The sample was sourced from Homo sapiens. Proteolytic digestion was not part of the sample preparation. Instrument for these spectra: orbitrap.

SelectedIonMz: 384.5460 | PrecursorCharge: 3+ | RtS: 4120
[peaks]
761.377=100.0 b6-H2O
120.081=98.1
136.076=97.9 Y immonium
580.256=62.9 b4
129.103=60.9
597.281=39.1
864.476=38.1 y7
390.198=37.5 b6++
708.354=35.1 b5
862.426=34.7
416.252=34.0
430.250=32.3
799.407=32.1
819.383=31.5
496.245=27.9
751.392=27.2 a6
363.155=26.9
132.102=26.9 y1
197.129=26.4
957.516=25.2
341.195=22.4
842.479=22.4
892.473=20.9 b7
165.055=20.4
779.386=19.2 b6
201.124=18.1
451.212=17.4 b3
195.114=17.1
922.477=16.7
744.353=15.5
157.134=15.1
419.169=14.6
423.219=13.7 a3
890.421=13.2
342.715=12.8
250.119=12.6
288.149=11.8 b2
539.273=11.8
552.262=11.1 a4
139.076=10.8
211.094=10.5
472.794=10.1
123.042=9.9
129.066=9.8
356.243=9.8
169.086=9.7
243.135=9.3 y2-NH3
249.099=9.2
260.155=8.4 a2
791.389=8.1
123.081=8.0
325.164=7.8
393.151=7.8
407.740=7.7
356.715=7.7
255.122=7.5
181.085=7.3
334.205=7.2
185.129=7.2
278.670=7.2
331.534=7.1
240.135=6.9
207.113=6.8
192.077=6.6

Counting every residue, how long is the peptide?
Residues: 9.

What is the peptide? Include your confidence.
RMYEKALQI, almost certain

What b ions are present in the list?
b2, b3, b4, b5, b6 and b7.

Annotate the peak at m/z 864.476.
The peak at m/z 864.476 is assigned to y7, which represents the last 7 residues (YEKALQI), charge 1+.